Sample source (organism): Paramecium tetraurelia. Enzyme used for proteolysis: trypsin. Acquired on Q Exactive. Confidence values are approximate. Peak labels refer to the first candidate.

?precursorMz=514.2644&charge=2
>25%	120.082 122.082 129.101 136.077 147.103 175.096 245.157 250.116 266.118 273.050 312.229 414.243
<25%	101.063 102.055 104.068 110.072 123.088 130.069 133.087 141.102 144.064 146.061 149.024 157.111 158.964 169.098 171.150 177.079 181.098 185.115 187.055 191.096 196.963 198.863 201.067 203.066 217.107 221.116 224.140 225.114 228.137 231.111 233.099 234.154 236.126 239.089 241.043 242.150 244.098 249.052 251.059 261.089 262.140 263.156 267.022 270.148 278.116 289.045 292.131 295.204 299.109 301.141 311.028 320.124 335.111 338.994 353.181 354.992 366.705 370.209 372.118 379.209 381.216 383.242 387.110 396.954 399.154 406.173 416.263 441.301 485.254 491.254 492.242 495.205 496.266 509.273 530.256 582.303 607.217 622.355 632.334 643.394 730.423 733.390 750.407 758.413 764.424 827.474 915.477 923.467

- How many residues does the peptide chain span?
  It has 8 residues.

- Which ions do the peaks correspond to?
  381.216 is y3 +FSK; 509.273 is y4 +Q; 622.355 is y5 +L; 750.407 is y6 +Q; 278.116 is b2 +NY; 406.173 is b3 +Q; 491.254 is y4-18; 492.242 is y4-17; 733.390 is y6-17; 366.705 is y6-18(2+); 261.089 is b2-17; 250.116 is a2; 120.082 is imm(F); 136.077 is imm(Y)

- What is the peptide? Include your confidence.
  NYQLQFSK
Estimated confidence: highly likely

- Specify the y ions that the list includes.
  y3, y4, y5 and y6.

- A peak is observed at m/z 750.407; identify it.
  m/z 750.407 is y6: the last 6 residues (QLQFSK), charge 1+.

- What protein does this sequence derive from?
  Peptidase M16 C-terminal domain-containing protein (GSPATT00009075001, A0CPG6), residues 121 to 128; the same sequence is also encoded elsewhere (other genes: 1).